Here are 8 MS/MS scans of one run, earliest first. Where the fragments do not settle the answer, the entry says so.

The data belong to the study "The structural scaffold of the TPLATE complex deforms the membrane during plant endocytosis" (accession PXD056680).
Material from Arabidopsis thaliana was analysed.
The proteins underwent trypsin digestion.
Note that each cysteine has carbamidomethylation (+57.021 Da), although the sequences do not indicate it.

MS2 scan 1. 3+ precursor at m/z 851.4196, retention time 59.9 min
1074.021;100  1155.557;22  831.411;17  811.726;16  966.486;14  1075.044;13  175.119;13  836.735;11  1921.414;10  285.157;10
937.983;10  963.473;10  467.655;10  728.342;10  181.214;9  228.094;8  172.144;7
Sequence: no confident match

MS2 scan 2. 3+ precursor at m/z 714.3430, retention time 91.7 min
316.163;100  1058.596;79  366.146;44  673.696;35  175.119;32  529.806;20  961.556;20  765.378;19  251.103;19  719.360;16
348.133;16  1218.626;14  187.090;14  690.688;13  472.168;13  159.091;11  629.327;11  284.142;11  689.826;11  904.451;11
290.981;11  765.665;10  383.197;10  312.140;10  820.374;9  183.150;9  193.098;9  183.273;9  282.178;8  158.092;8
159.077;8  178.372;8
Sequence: unidentified

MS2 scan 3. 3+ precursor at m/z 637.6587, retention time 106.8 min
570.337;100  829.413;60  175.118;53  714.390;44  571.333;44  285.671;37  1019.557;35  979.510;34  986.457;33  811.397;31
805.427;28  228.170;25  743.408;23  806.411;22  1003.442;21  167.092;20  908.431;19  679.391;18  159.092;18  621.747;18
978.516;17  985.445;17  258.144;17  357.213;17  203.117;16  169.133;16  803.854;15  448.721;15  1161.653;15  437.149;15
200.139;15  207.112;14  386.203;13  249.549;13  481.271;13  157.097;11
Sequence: unassigned

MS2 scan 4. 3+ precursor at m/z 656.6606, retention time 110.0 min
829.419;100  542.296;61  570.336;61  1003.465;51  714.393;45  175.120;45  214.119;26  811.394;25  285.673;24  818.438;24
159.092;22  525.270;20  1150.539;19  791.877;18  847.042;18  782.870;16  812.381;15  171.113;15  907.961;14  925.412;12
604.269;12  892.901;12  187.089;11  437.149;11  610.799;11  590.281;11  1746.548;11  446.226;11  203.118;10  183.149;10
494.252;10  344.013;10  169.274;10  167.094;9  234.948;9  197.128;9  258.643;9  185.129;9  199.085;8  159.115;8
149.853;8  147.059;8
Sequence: no confident match

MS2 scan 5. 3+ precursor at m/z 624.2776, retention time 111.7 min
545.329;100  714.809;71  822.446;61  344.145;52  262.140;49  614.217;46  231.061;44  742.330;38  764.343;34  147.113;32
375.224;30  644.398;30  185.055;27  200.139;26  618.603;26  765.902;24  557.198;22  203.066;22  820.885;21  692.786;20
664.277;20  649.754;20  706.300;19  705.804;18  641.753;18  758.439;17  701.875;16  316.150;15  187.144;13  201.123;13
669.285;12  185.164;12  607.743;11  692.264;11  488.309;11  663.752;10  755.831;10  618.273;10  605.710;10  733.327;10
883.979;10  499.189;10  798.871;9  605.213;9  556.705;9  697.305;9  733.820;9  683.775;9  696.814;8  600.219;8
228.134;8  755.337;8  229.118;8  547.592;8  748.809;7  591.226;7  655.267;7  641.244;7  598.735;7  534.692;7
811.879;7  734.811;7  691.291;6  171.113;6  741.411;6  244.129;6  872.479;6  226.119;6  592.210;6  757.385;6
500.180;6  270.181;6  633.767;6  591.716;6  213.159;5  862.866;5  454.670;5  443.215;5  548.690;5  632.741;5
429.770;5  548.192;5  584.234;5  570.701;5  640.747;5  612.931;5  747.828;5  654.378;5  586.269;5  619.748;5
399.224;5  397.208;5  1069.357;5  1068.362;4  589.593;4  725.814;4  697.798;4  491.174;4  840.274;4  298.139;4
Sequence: unknown

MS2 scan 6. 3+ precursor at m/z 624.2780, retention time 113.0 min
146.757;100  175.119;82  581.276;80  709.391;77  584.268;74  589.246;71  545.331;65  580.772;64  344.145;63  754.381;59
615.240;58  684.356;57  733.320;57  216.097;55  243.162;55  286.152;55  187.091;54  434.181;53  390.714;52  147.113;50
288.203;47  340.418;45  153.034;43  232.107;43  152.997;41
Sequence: unknown

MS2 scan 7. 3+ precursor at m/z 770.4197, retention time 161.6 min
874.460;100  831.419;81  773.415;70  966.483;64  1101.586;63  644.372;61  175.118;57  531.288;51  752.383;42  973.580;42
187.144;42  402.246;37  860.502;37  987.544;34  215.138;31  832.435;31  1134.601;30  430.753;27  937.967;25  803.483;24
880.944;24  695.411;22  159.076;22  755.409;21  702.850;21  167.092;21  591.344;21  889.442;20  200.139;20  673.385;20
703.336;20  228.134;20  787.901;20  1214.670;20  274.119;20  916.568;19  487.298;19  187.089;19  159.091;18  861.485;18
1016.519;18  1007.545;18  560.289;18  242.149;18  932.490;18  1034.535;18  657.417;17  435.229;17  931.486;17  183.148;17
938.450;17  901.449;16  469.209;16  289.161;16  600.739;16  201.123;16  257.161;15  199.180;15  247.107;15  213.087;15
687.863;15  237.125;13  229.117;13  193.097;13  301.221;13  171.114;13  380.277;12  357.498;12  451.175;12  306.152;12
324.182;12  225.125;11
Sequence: no reliable match

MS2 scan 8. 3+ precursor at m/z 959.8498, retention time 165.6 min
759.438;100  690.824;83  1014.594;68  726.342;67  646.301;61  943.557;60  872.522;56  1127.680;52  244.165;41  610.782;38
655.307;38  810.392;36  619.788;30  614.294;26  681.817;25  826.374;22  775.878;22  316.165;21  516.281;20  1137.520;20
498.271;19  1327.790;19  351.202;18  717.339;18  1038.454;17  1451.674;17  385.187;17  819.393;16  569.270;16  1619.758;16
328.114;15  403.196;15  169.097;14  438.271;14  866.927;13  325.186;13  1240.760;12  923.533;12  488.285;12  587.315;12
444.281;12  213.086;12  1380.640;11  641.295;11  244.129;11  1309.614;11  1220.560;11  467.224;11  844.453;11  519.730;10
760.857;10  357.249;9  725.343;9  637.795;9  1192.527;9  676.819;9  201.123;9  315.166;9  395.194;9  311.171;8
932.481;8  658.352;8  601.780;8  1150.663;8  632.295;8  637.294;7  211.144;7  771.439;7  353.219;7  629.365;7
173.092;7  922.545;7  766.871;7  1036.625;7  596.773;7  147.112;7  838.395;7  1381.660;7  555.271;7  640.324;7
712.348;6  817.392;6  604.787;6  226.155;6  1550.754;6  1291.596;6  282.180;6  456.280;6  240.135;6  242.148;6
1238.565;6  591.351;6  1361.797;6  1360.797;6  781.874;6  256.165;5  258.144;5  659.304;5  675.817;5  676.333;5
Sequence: TDLHFPDPDVTAAAVSILAALPAFSLPK [0.99]
Assigned peaks:
mz,ion
147.112,y1
244.165,y2
357.249,y3
444.281,y4
591.351,y5
759.438,y7
872.522,y8
943.557,y9
1014.594,y10
1127.680,y11
1240.760,y12
1327.790,y13
467.224,b4
614.294,b5
826.374,b7
1038.454,b9
519.730,b9^2
1137.520,b10
569.270,b10^2
1238.565,b11
619.788,b11^2
1309.614,b12
655.307,b12^2
1380.640,b13
690.824,b13^2
1451.674,b14
726.342,b14^2
1550.754,b15
775.878,b15^2
819.393,b16^2
932.481,b18^2
226.155,y2-18
1220.560,b11-18
610.782,b11-18^2
1291.596,b12-18
646.301,b12-18^2
681.817,b13-18^2
717.339,b14-18^2
766.871,b15-18^2
1619.758,b16-18
810.392,b16-18^2
866.927,b17-18^2
169.097,int PA
173.092,int TA
201.123,int VT
211.144,int LP
213.086,int PD
240.135,int AVS-18
242.148,int AAV
244.129,int TAA
256.165,int LAA
258.144,int AVS
282.180,int ALP
315.166,int TAAA
316.165,int PAF
328.114,int DPD
353.219,int AALP
403.196,int PAFS
516.281,int PAFSL